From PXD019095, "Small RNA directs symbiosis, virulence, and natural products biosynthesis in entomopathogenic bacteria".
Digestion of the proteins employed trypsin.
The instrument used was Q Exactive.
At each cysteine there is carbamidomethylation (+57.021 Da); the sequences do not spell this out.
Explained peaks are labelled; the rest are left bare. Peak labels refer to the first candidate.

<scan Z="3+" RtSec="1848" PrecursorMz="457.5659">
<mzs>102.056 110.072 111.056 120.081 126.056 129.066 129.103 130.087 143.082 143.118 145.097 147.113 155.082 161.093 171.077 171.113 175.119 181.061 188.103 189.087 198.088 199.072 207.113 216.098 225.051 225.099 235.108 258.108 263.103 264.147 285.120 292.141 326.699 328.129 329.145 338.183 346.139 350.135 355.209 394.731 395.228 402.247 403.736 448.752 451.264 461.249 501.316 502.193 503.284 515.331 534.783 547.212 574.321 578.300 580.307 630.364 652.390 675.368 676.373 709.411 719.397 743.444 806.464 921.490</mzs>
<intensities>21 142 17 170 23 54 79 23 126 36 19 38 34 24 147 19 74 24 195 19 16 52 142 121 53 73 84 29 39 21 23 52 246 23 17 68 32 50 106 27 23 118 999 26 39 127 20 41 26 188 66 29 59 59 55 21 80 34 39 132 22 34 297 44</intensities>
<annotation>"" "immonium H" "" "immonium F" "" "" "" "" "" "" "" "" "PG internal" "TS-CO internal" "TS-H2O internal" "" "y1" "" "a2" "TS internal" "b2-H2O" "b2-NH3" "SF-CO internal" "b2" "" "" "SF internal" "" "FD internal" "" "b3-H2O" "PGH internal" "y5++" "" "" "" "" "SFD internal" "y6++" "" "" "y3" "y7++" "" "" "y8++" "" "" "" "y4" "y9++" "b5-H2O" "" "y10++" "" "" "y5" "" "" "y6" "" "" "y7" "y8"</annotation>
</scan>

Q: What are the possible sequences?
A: NTSFDPGHINIR [confident]